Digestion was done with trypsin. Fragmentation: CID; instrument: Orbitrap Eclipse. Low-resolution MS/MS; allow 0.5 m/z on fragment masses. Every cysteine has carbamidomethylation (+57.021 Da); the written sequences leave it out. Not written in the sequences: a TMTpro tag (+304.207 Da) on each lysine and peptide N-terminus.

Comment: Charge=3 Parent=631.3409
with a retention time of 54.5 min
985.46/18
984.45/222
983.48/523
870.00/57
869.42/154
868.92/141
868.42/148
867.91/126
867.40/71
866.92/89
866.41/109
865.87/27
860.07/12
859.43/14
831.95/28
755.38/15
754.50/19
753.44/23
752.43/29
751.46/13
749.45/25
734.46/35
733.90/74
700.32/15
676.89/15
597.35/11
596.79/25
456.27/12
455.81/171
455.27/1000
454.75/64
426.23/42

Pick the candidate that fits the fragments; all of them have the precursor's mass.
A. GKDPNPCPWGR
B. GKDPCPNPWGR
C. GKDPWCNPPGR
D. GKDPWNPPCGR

Option C. Matched b and y ions by option: 3 for A, 3 for B, 8 for C and 5 for D.

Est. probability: 99%
Ions assigned: y_4 at 426.23, b_3++ at 455.27, b_5++ at 596.79, y_6 at 700.32, b_7++ at 733.90, y_7-NH3 at 869.42, y_8 at 983.48, y_8 isotope at 984.45